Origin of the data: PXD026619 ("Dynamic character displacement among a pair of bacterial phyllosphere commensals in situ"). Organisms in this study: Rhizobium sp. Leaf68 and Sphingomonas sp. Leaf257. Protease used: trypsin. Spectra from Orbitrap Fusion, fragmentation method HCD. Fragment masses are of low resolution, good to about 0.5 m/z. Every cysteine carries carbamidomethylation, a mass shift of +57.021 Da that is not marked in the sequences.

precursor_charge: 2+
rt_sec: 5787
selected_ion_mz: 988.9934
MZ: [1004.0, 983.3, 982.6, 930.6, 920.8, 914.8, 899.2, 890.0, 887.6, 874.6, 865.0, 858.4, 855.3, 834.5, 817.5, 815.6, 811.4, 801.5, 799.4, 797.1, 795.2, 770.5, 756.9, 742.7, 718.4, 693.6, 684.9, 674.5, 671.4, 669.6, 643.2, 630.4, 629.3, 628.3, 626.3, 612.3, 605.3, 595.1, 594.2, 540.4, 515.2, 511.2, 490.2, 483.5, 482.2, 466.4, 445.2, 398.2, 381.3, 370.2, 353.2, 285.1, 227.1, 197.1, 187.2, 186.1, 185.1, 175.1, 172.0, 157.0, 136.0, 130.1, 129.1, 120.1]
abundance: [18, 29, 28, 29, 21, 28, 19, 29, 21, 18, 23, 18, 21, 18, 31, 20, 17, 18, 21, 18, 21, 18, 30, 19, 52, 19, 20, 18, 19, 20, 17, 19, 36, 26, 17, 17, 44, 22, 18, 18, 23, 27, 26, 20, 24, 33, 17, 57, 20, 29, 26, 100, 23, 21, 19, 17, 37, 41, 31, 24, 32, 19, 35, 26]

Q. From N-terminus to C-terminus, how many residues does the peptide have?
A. The peptide has 18 residues.

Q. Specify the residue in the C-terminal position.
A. The residue is arginine (R).

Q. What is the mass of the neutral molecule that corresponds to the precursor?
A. Multiplying (m/z − 1.00728) by 2 gives a neutral mass of 1975.972 Da.

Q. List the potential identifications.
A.
1) GNILLTGCSMLVIDEADR	0.99

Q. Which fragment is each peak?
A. b3 = 285.1; b4 = 398.2; y6 = 718.4; y5 = 605.3; y1 = 175.1; b2 = 172.0; y7 = 817.5; a4 = 370.2; y8 = 930.6; b5 = 511.2; y4 = 490.2; y7-H2O = 799.4; b7 = 669.6; a5 = 483.5; b4-NH3 = 381.3; a8 = 801.5; b6-H2O = 594.2; b6 = 612.3; b8-H2O = 811.4

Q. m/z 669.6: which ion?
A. The identity of the m/z 669.6 peak is b7: the first 7 residues (GNILLTG), charge 1+.

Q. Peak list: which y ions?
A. y1, y4, y5, y6, y7 and y8.